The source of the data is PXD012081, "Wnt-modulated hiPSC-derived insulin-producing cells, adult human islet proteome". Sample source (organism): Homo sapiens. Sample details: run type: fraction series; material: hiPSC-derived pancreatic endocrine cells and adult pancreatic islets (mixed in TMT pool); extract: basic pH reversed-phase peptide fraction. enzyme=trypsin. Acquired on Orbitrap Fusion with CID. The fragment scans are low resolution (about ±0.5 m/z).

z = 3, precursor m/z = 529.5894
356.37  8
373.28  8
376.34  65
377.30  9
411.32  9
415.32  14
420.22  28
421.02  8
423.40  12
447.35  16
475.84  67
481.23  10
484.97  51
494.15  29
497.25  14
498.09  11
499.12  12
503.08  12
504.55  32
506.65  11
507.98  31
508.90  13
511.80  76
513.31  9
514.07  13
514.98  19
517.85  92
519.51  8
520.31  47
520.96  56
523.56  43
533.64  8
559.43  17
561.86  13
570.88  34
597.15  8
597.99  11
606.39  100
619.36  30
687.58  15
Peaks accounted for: y1 +K(tmt) at 376.34, y2 +A at 447.35, y3 +G at 504.55, y4 +D at 619.36, b5(2+) at 420.22, b6(2+) +E at 484.97, b8(2+) +DG at 570.88, b9(2+) +A at 606.39, b6-H2O(2+) at 475.84, y1+i at 377.30
Best candidate: (tmt)-C(cam)SM(ox)NTEDGAK(tmt) (very likely, 90%)
Modified residues: a TMT 6/10/11-plex tag on the N-terminus, carbamidomethylation on C1, oxidation on M3 and a TMT 6/10/11-plex tag on K10 | Elemental formula: C57[13C]8H109N15[15N]2O24S2 | Theoretical neutral mass: 1585.7482 Da | Observed mass: 1585.746 Da | Order not fixed by the main ion series: C1-T5